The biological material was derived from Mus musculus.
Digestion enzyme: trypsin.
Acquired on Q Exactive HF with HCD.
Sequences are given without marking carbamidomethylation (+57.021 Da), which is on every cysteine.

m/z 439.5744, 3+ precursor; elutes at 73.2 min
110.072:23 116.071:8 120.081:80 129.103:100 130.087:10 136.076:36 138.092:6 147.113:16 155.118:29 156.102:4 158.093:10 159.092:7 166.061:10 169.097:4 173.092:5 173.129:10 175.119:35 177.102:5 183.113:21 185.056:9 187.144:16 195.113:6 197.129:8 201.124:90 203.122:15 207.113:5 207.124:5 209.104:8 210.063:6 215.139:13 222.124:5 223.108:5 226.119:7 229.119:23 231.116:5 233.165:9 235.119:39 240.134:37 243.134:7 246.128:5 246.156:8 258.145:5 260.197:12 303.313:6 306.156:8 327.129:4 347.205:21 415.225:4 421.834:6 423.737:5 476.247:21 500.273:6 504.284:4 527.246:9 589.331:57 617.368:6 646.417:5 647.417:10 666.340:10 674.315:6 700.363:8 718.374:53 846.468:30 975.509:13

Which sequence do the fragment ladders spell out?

Given a precursor m/z of 439.5744 and a charge of 3+, the neutral mass equals 1315.701 Da.

The y-ion series, read from the C-terminus, with a start of 19.018 (water plus a proton):
y1 175.119: +156.101 = R
y2 246.156: +71.037 = A
y3 347.205: +101.049 = T
y4 476.247: +129.042 = E
y5 589.331: +113.084 = L/I
y6 718.374: +129.043 = E
y7 846.468: +128.094 = K
y8 975.509: +129.041 = E
Delta mass, final y ion to intact peptide (MH+): 341.20 = a stretch that the mass alone does not identify

From these steps alone: {341.20}EKELETAR. L = Leu or Ile.

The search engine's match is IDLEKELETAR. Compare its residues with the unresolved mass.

Gap 341.20 -> IDL (341.195)
Peptide mass: 1315.698 Da (calculated).

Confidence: almost certain, 99%
Peaks accounted for: 158.093 [y1-NH3], 175.119 [y1], 201.124 [a2], 229.119 [b2], 246.156 [y2], 347.205 [y3], 415.225 [y7-NH3²⁺], 423.737 [y7²⁺], 476.247 [y4], 500.273 [int. LEKE], 589.331 [y5], 700.363 [y6-H2O], 718.374 [y6], 846.468 [y7], 975.509 [y8]